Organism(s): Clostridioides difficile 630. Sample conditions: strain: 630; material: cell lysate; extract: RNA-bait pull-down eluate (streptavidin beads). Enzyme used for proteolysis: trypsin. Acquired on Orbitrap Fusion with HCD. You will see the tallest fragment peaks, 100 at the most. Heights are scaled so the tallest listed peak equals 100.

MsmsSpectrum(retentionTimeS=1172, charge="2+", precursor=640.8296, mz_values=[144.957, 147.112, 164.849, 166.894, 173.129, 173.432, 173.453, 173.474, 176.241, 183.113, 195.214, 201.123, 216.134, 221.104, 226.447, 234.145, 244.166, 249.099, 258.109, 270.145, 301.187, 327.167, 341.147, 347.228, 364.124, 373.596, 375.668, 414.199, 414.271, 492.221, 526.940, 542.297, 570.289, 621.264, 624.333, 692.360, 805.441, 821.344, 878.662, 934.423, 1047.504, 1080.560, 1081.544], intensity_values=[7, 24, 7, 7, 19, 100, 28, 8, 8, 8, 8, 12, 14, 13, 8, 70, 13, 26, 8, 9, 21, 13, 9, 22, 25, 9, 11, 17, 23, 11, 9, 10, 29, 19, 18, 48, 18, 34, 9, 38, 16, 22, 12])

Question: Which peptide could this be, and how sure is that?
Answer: {"[-17.0265]-QHDKEAEIISK": 0.99}

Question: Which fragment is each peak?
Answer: 147.112 (y1), 216.134 (y2-H2O), 221.104 (a2), 234.145 (y2), 249.099 (b2), 347.228 (y3), 364.124 (b3), 492.221 (b4), 621.264 (b5), 821.344 (b7), 934.423 (b8), 1047.504 (b9)

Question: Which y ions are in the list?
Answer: y1, y2 and y3.

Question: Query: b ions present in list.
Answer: b2, b3, b4, b5, b7, b8 and b9.